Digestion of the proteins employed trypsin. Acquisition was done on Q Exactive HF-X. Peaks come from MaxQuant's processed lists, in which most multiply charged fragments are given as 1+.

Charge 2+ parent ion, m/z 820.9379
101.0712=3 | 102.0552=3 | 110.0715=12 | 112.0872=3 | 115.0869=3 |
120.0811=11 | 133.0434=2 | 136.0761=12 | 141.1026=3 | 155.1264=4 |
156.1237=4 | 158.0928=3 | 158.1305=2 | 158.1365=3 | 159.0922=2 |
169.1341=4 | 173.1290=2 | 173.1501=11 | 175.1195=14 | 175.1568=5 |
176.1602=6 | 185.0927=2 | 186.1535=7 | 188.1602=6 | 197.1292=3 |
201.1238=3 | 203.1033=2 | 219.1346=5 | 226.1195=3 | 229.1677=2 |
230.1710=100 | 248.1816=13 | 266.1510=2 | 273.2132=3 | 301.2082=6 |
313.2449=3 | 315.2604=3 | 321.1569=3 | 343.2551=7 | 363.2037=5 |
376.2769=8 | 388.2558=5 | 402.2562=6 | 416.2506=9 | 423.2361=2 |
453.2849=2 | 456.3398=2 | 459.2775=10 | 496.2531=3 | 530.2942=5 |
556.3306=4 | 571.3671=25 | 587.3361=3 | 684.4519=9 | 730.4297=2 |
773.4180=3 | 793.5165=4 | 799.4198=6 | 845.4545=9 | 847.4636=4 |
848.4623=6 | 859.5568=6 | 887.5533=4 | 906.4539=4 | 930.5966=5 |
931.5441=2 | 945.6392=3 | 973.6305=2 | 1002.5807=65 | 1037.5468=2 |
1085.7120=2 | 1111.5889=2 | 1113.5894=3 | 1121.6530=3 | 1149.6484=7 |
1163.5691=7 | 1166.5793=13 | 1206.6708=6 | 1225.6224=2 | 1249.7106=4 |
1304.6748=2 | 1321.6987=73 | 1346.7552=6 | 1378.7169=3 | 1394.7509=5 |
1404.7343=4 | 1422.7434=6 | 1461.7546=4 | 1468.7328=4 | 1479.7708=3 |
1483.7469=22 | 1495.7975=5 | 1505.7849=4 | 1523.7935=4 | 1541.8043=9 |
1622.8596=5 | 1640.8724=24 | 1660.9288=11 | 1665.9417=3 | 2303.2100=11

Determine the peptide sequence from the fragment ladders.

With a charge of 2+, the precursor at m/z 820.9379 amounts to 1639.861 Da as a neutral molecule.

Start at 19.018 (water plus a proton) and follow the y series from the C-terminus:
y2 219.1346: +200.1168 = a gap consistent with L/I + S, or T + V
y 1111.5889: +892.4543 = an open gap
y 1225.6224: +114.0335 = N
Intact peptide (MH+) less the final y ion: 415.25 = W with the terminal +229.16

The b series goes from the N-terminus, and its starting value is a proton (1.007):
b1 416.2506: +415.2433 = W with the terminal +229.16
b2 530.2942: +114.0436 = N
b3 887.5533: +357.2591 = K(+229.16)
b4 1002.5807: +115.0274 = D
b5 1149.6484: +147.0677 = F
b6 1206.6708: +57.0224 = G
b7 1321.6987: +115.0279 = D
b8 1422.7434: +101.0447 = T
b9 1523.7935: +101.0501 = T
From the final b ion to the whole peptide (MH+ minus water): 99.06 = V

The matching peptide is [TMT6plex]-WNK[TMT6plex]DFGDTTV; 1639.861 Da is its calculated mass.

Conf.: very strong, 99%
Assignments: 120.08 = imm F, 159.09 = imm W, 201.12 = y2-H2O, 219.13 = y2, 230.17 = cleaved tag, 388.26 = a1, 416.25 = b1, 530.29 = b2, 587.34 = internal NK[TMT6plex]D, 859.56 = a3, 887.55 = b3, 1002.58 = b4, 1111.59 = y8, 1121.65 = a5, 1149.65 = b5, 1206.67 = b6, 1225.62 = y9, 1304.67 = b7-NH3, 1321.70 = b7, 1394.75 = a8, 1404.73 = b8-H2O, 1422.74 = b8, 1495.80 = a9, 1505.78 = b9-H2O, 1523.79 = b9, 1640.87 = prec